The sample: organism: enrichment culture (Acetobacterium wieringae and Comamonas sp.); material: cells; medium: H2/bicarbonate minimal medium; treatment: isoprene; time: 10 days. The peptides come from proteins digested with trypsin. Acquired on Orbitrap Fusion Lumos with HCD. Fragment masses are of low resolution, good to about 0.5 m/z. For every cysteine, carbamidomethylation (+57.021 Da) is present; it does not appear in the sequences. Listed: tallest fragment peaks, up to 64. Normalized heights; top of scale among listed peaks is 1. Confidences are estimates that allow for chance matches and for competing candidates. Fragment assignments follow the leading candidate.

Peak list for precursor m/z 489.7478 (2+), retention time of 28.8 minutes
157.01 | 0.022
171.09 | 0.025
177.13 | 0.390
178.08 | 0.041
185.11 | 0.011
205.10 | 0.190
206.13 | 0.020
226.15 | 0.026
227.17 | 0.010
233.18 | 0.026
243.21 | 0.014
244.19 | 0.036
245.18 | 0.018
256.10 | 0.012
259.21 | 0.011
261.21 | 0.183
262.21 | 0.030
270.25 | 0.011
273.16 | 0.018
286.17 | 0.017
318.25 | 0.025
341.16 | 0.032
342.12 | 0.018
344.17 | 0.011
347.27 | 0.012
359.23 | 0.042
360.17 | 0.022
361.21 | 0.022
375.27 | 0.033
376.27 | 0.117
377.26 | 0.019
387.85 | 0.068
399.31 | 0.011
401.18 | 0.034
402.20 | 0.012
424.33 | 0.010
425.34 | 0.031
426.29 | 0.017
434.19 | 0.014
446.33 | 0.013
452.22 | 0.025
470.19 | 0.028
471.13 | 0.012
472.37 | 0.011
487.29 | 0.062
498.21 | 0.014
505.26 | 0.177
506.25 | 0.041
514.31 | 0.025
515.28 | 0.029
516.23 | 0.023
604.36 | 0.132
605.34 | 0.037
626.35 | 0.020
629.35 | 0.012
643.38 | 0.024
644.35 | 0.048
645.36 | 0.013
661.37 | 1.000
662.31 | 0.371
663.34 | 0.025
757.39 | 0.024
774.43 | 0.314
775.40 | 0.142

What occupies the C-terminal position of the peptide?
K, that is, lysine.

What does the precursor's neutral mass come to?
From (m/z − 1.00728) × 2 we get 977.481 Da.

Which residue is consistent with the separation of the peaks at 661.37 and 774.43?
The match is leucine or isoleucine (L/I): gap 113.06, residue mass 113.08.

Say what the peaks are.
a2 = 177.13 | b2 = 205.10 | y2 = 261.21 | b3 = 318.25 | y3-NH3 = 359.23 | b4 = 375.27 | y3 = 376.27 | y3 isotope = 377.26 | y7++ = 387.85 | y4-H2O = 487.29 | y4 = 505.26 | y4 isotope = 506.25 | y5 = 604.36 | y5 isotope = 605.34 | y6-H2O = 643.38 | y6-NH3 = 644.35 | y6-NH3 isotope = 645.36 | y6 = 661.37 | y6 isotope = 662.31 | y7-NH3 = 757.39 | y7 = 774.43 | y7 isotope = 775.40

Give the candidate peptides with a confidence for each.
GFIGVEDNK
How sure: 99%

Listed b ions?
b2, b3 and b4.